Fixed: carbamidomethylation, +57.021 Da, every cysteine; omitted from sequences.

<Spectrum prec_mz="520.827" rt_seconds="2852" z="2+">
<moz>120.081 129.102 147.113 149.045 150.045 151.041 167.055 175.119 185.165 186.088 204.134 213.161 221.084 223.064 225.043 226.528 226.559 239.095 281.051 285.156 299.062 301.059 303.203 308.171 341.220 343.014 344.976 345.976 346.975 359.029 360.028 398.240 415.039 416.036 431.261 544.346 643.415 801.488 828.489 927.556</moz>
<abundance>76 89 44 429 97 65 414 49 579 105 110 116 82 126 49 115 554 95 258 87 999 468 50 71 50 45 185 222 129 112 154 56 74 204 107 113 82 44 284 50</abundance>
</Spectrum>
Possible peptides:
1) LVGQVLGAVGK - 99%
Intensity explained: 26% | Observed mass: 1039.639 Da
Peaks accounted for: y_1-H2O 129.102, y_1 147.113, a_2 185.165, y_2 204.134, b_2 213.161, int VGQ 285.156, y_3 303.203, int QVL 341.220, b_4 398.240, y_5 431.261, y_6 544.346, y_7 643.415, y_9 828.489, y_10 927.556

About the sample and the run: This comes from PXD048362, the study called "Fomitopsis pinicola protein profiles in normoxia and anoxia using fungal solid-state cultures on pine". The material is from Fomitopsis pinicola. Protease used: trypsin. For these measurements the instrument was Orbitrap Exploris 480.